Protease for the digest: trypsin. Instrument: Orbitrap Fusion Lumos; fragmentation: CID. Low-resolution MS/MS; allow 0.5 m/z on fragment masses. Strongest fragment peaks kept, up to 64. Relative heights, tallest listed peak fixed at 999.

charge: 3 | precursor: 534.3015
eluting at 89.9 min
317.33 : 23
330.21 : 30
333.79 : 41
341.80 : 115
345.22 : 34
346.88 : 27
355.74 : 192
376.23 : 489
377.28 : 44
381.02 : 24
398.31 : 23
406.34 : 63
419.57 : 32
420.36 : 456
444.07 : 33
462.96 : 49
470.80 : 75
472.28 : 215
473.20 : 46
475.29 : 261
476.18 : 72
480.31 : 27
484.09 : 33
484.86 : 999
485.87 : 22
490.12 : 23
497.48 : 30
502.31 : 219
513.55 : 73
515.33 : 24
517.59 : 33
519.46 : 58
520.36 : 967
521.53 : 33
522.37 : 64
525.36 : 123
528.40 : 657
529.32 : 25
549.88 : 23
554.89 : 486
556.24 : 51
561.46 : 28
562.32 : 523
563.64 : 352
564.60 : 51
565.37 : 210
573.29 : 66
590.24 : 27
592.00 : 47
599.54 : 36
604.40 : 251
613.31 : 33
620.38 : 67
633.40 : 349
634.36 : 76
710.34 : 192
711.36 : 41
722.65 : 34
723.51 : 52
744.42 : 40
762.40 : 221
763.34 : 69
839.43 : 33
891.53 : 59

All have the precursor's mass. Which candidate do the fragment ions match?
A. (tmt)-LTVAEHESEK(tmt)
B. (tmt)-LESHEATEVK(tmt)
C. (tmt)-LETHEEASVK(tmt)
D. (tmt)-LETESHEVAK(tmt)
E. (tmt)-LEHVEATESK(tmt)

(tmt)-LETHEEASVK(tmt) (C). In terms of matched b and y ions, the counts are 5 for A, 8 for B, 18 for C, 7 for D and 8 for E.

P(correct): 99%
Ions assigned: 484.86 b6^2, 520.36 b7^2, 528.40 precursor-H2O^3, 562.32 y3, 376.23 y1, 554.89 b8-H2O^2, 420.36 b5^2, 563.64 b8^2, 633.40 y4, 475.29 y2, 604.40 b9-H2O^2, 762.40 y5, 472.28 b2, 565.37 y8^2, 710.34 b4, 355.74 b4^2, 634.36 y4 isotope, 476.18 y2 isotope, 763.34 y5 isotope, 573.29 b3, 891.53 y6, 473.20 b2 isotope, 377.28 y1 isotope, 711.36 b4 isotope, 613.31 b9^2, 839.43 b5